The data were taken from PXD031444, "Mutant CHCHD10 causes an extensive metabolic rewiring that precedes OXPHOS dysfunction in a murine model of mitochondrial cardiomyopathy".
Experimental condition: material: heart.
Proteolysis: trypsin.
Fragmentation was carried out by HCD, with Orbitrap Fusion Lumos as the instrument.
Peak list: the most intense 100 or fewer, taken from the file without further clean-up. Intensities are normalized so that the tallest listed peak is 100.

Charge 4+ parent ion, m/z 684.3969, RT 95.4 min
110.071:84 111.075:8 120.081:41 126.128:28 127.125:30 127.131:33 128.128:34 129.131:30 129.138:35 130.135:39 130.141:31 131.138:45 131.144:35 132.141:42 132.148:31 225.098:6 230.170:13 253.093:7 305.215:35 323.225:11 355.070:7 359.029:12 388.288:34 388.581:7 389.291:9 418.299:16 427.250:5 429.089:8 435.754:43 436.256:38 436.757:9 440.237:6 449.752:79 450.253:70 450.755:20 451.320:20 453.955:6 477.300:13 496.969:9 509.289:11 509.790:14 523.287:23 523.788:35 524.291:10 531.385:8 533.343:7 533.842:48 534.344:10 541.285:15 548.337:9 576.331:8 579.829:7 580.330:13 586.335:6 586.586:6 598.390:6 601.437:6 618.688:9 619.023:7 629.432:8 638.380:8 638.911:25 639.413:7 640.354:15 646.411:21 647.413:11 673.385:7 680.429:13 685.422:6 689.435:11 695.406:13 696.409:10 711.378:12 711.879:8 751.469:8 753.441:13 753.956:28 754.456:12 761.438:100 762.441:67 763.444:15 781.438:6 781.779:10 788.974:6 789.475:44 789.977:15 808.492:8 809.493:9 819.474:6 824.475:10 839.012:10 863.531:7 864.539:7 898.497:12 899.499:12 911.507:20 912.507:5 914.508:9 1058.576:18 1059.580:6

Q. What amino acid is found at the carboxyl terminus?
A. Arginine (R)

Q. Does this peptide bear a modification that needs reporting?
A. Yes, the peptide has a TMTpro tag on the N-terminus and a TMTpro tag on K2.

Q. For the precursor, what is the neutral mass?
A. 2733.558 Da = 4 × (m/z − 1.00728).

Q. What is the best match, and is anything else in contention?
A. [+304.2071]-TK[+304.2071]DLPITEAVFSALVTGHAR
Confidence: 0.99

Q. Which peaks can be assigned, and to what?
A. 440.237 -> y(4) | 541.285 -> y(5) | 640.354 -> y(6) | 753.441 -> y(7) | 824.475 -> y(8) | 911.507 -> y(9) | 1058.576 -> y(10) | 477.300 -> b(3)^2+ | 533.842 -> b(4)^2+ | 638.911 -> b(6)^2+ | 689.435 -> b(7)^2+ | 753.956 -> b(8)^2+ | 789.475 -> b(9)^2+ | 839.012 -> b(10)^2+ | 680.429 -> b(7)-H2O^2+ | 110.071 -> Imm-H | 120.081 -> Imm-F | 305.215 -> intact tag | 126.128 -> tag reporter | 127.125 -> tag reporter | 127.131 -> tag reporter | 128.128 -> tag reporter | 129.131 -> tag reporter | 129.138 -> tag reporter | 130.135 -> tag reporter | 130.141 -> tag reporter | 131.138 -> tag reporter | 131.144 -> tag reporter | 132.141 -> tag reporter | 132.148 -> tag reporter | 111.075 -> Imm-H 13C | 534.344 -> b(4)^2+ 13C | 639.413 -> b(6)^2+ 13C | 754.456 -> b(8)^2+ 13C | 789.977 -> b(9)^2+ 13C | 912.507 -> y(9) 13C | 1059.580 -> y(10) 13C